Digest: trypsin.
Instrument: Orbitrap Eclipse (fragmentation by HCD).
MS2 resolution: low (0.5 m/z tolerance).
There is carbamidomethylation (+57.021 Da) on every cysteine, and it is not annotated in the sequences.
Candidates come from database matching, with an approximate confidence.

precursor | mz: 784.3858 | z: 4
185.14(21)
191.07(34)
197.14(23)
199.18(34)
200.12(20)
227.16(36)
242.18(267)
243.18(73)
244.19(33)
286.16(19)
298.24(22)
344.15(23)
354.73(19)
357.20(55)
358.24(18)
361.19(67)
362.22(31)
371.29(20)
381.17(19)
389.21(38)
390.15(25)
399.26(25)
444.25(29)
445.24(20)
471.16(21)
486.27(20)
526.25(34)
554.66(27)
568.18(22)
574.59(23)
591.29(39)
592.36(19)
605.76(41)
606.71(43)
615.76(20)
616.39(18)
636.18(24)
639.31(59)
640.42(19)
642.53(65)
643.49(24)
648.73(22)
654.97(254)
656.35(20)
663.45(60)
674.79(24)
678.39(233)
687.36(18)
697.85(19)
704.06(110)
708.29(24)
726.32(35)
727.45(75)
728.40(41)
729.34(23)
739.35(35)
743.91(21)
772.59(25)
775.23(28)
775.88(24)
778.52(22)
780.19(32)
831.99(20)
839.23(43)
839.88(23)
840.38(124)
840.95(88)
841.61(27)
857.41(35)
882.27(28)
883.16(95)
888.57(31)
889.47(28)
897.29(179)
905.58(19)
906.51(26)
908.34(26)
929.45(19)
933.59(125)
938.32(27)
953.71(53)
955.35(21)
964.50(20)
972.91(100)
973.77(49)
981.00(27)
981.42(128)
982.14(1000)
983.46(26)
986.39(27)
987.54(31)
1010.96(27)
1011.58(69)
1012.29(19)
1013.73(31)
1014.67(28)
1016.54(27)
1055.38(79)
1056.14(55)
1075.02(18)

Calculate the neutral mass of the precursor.
That works out to 3133.514 Da: (m/z − 1.00728) × 4.

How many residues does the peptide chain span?
The peptide is 26 residues long.

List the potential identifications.
* HCDILSMEQDLLILQDHCRDPAISVR, probability 0.99

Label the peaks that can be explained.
[(361.19, "y3"), (642.53, "y6"), (840.38, "y14++"), (897.29, "y15++"), (298.24, "b2"), (526.25, "b4"), (639.31, "b5"), (726.32, "b6"), (857.41, "b7"), (986.39, "b8"), (640.42, "b5 isotope"), (643.49, "y6 isotope")]

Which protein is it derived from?
Condensin-2 complex subunit D3 (Ncapd3, Q6ZQK0), residues 566 to 591.

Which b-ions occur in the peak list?
b2, b4, b5, b6, b7 and b8.